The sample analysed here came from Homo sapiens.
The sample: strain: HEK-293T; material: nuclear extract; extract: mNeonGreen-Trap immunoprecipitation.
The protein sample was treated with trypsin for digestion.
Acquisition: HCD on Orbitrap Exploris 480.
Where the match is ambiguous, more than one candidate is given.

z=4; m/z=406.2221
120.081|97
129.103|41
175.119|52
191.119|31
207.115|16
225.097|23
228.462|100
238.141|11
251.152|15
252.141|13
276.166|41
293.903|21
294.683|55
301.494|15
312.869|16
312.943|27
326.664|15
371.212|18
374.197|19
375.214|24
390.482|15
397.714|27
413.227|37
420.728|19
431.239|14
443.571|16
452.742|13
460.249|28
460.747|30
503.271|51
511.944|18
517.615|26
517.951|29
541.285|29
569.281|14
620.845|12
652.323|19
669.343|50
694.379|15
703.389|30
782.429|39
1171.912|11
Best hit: AFRQLSHLQQHTR
Assignment confidence: almost certain
Molecular formula: C70H112N26O19; Monoisotopic mass: 1620.8597 Da; Precursor error: -0.3 ppm; Share of listed intensity explained: 60%; Backbone bonds with an ion: 10 of 12; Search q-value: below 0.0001; Source protein: Zinc finger protein 384 (ZNF384, Q8TF68); Neutral mass: 1620.859 Da; Residues whose order the peaks leave open: F2-R3, L5-S6
Assigned peaks:
120.081|97 "imm(F)"
129.103|41 "unknown"
175.119|52 "y1"
191.119|31 "a2"
207.115|16 "y3++"
225.097|23 "internal SH"
228.462|100 "unknown"
238.141|11 "unknown"
251.152|15 "internal HL"
252.141|13 "b4++"
276.166|41 "y2"
293.903|21 "unknown"
294.683|55 "unknown"
301.494|15 "unknown"
312.869|16 "unknown"
312.943|27 "unknown"
326.664|15 "y5-NH3++"
371.212|18 "unknown"
374.197|19 "unknown"
375.214|24 "b3"
390.482|15 "unknown"
397.714|27 "unknown"
413.227|37 "y3"
420.728|19 "b7++"
431.239|14 "unknown"
443.571|16 "unknown"
452.742|13 "unknown"
460.249|28 "y7++"
460.747|30 "y7++ iso1"
503.271|51 "b4"
511.944|18 "unknown"
517.615|26 "y12+++"
517.951|29 "y12+++ iso1"
541.285|29 "y4"
569.281|14 "unknown"
620.845|12 "unknown"
652.323|19 "y5-NH3"
669.343|50 "y5"
694.379|15 "unknown"
703.389|30 "b6"
782.429|39 "y6"
1171.912|11 "unknown"